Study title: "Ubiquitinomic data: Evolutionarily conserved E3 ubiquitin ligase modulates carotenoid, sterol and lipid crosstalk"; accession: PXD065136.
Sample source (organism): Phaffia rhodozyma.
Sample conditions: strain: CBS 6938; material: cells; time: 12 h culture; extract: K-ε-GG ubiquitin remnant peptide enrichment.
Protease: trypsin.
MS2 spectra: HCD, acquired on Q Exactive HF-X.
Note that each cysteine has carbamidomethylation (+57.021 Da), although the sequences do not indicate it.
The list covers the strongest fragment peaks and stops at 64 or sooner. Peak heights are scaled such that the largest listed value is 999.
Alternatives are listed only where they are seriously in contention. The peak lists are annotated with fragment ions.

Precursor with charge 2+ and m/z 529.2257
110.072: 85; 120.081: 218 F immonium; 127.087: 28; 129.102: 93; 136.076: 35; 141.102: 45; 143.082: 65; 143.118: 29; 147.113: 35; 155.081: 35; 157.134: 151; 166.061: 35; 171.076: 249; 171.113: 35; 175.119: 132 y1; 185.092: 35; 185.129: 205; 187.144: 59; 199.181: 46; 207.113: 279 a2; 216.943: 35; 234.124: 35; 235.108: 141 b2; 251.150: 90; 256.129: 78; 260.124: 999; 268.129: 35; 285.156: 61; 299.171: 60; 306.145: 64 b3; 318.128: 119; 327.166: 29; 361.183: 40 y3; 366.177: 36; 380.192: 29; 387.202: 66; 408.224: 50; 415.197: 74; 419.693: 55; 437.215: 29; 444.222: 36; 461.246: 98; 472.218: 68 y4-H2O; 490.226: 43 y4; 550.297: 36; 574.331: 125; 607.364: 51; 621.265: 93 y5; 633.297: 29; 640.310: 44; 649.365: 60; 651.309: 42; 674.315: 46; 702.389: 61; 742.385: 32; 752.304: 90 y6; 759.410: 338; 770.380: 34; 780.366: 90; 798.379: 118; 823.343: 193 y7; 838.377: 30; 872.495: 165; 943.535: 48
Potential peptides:
  SFAMMEADR (confidence 0.99)
Elemental formula: C43H68N12O15S2 | Precursor error: -0.0 ppm | Cleavages seen: 6 of 8 | Protein match: Uncharacterized protein (A0A0F7SGY6) | Species: Phaffia rhodozyma
Likely also present: LALGQINTAR, charge 2, m/z 528.81; its peaks: b2 185.129, y4 461.246, y5 574.331, y6 702.389, y7 759.410, y8 872.495, y9 943.535